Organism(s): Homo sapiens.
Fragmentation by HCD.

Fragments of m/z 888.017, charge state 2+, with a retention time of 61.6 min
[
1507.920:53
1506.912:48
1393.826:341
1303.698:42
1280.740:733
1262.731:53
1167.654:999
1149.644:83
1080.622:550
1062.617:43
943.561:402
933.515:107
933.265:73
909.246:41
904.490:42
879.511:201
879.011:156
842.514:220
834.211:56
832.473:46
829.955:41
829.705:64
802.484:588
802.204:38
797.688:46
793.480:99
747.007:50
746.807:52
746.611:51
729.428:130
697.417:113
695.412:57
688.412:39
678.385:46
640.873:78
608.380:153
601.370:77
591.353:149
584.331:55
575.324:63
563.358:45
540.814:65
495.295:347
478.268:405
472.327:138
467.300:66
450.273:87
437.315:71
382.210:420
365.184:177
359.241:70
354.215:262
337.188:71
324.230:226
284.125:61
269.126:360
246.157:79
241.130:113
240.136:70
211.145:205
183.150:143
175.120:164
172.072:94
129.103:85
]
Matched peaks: 1167.654 = y_10; 1280.740 = y_11; 802.484 = y_14(2+); 1080.622 = y_9; 382.210 = b_4; 478.268 = b_5-NH3; 943.561 = y_8; 269.126 = b_3; 495.295 = b_5; 1393.826 = y_12; 354.215 = a_4; 324.230 = PLL internal; 842.514 = y_7; 211.145 = PL internal; 879.511 = p-NH3(2+); 365.184 = b_4-NH3; 175.120 = y_1; 879.011 = p-H2O(2+); 608.380 = b_6; 591.353 = b_6-NH3; 183.150 = PL-CO internal; 472.327 = y_4; 729.428 = y_6; 697.417 = y_12(2+); 241.130 = a_3; 933.515 = b_9; 793.480 = y_14-H2O(2+); 172.072 = b_2; 1149.644 = y_10-H2O; 246.157 = y_2; 640.873 = y_11(2+); 601.370 = y_5; 437.315 = PLLL internal; 359.241 = y_3; 467.300 = a_5; 540.814 = y_9(2+); 575.324 = y_10-H2O(2+); 695.412 = b_7; 584.331 = y_10(2+); 1262.731 = y_11-H2O; 1507.920 = y_13 iso1; 1506.912 = y_13; 832.473 = b_8; 678.385 = b_7-NH3; 1062.617 = y_9-H2O; 1303.698 = b_12; 688.412 = y_12-H2O(2+)
Potential peptides: {"GNPLLLSHTLQELLAR": 0.99}
Formula: C79H135N23O23
From protein: Sorting nexin-8 (SNX8, Q9Y5X2)
Order taken from the database: G1-N2